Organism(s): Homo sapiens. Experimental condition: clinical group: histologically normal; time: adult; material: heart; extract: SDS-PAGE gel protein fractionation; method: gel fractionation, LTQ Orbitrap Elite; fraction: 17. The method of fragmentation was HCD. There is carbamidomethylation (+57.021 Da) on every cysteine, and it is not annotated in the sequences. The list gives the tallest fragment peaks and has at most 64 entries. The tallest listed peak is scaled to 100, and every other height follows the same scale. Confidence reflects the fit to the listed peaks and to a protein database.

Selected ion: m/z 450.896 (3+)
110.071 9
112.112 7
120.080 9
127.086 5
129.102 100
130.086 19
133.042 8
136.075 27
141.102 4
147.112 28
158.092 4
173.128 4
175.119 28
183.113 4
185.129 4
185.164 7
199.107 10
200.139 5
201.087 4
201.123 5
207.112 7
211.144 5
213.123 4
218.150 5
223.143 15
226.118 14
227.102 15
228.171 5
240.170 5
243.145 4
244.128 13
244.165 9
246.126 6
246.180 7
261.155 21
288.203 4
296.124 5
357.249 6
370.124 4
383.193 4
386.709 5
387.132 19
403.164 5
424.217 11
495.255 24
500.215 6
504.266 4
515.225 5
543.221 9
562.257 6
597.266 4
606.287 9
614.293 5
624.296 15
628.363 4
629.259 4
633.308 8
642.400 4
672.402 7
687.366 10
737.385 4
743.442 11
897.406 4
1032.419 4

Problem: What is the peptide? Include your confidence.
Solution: VKPECLEAYNK [99%]

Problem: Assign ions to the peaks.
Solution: 129.102 y1-H2O; 147.112 y1; 136.075 imm Y; 495.255 y4; 261.155 y2; 387.132 internal-PEC; 130.086 y1-NH3; 624.296 y5; 244.128 y2-NH3; 424.217 y3; 606.287 y5-H2O; 133.042 imm C(cam); 500.215 internal-PECL; 562.257 y9++; 228.171 b2; 403.164 internal-ECL; 614.293 b5; 211.144 b2-NH3; 515.225 internal-KPEC; 897.406 y7; 243.145 y2-H2O; 629.259 internal-PECLE; 737.385 y6; 597.266 b5-NH3

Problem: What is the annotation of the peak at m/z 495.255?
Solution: What appears at m/z 495.255 is y4, namely the last 4 residues (AYNK), charge 1+.

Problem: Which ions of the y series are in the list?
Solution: y1, y2, y3, y4, y5, y6, y7 and y9.

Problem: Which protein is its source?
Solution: Protein NipSnap homolog 2 (NIPSNAP2, O75323), residues 81 to 91.